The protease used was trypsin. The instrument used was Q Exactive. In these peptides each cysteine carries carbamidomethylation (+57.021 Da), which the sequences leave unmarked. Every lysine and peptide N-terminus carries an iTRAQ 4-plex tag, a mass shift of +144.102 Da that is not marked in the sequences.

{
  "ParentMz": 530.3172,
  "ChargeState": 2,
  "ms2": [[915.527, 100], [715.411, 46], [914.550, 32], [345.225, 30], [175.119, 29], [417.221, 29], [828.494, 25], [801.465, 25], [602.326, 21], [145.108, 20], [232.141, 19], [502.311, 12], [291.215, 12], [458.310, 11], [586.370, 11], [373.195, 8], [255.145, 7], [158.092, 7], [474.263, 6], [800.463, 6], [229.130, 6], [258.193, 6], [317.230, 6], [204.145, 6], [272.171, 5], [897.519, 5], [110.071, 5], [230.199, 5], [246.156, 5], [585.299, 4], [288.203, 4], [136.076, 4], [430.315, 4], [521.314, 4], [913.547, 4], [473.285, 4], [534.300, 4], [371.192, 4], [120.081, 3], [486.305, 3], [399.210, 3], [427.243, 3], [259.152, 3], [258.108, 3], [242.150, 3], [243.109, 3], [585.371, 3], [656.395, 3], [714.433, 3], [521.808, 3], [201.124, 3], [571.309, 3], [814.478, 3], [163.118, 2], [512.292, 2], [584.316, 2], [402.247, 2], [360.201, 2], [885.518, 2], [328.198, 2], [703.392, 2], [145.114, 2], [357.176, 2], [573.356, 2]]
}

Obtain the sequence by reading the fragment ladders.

Neutral precursor mass: 1058.620 Da, from m/z 530.3172 at charge 2+.

Series: y; read from: C-terminus; start: water plus a proton (19.018):
y1 175.119: +156.101 = R
y2 246.156: +71.037 = A
y4 474.263: +228.107 = a gap (could be D + L/I, or E + V, or M + P, in either order)
y5 602.326: +128.063 = Q
y7 828.494: +226.168 = possibly L/I + L/I
Delta mass, final y ion to intact peptide (MH+): 231.13 = S with the terminal +144.10

Start at 1.007 (a proton) and follow the b series from the N-terminus:
b1 232.141: +231.134 = S with the terminal +144.10
b2 345.225: +113.084 = L/I
b3 458.310: +113.085 = L/I
b4 586.370: +128.060 = Q
b5 715.411: +129.041 = E
b6 814.478: +99.067 = V
b7 885.518: +71.040 = A
From the final b ion to the whole peptide (MH+ minus water): 156.10 = R

Calculated mass 1058.621 Da; matched peptide SIIQEVAR. Note that the steps do not separate L from I.

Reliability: 99%
Fragment annotation: [(145.108, "tag ion"), (158.092, "y1-NH3"), (175.119, "y1"), (204.145, "a1"), (229.130, "y2-NH3"), (232.141, "b1"), (242.150, "int IQ"), (246.156, "y2"), (258.108, "int QE"), (317.230, "a2"), (328.198, "y3-NH3"), (345.225, "b2"), (357.176, "int QEV"), (371.192, "int IQE"), (430.315, "a3"), (458.310, "b3"), (474.263, "y4"), (521.314, "parent-H2O^2+"), (521.808, "parent-NH3^2+"), (584.316, "y5-H2O"), (585.299, "y5-NH3"), (586.370, "b4"), (602.326, "y5"), (715.411, "b5"), (814.478, "b6"), (828.494, "y7"), (885.518, "b7")]